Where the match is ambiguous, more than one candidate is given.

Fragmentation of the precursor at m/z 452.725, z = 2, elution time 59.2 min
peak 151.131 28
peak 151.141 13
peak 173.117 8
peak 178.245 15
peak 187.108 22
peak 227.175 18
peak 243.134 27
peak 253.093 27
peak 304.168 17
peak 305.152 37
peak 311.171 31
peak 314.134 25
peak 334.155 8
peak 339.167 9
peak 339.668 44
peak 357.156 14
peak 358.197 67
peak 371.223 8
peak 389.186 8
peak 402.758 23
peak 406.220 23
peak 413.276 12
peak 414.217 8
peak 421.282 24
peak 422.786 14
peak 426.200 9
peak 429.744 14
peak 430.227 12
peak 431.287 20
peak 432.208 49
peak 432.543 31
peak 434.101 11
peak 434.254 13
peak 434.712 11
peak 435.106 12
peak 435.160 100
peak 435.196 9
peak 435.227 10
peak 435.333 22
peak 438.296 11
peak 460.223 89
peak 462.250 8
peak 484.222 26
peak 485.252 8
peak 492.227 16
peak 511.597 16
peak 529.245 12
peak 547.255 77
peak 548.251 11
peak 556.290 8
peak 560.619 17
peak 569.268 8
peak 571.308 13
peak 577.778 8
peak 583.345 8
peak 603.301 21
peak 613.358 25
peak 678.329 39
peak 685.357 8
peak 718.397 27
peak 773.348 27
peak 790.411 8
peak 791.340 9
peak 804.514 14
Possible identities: {"GLMSASPEL": 0.99}
Modifications: none
Backbone bonds with an ion: 5 of 8
Species: Homo sapiens
Neutral mass: 903.435 Da
Assignments:
y(3)	358.197
y(6)	603.301
b(4)	389.186
b(5)	460.223
b(6)	547.255
b(8)	773.348
y(2)-H2O	243.134
b(6)-H2O	529.245
internal SPE	314.134
Likely co-fragmented peptide: LLPPPPCPA (2+), giving y(2) 187.108, b(2) 227.175, b(4) 421.282, y(5) 484.222, y(7) 678.329, b(7) 718.397

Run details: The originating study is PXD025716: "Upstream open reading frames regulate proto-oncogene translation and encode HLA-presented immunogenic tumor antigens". Sample organism: Homo sapiens. The sample: material: CD34-enriched hematopoietic progenitor cells from mobilized blood; clinical group: benign (no hematological malignancy); extract: HLA class I peptides (W6/32 immunoaffinity); method: nano-LC-MS/MS, Orbitrap Fusion Lumos, CID, positive. No protease was used to prepare these peptides. Spectra were acquired by CID fragmentation.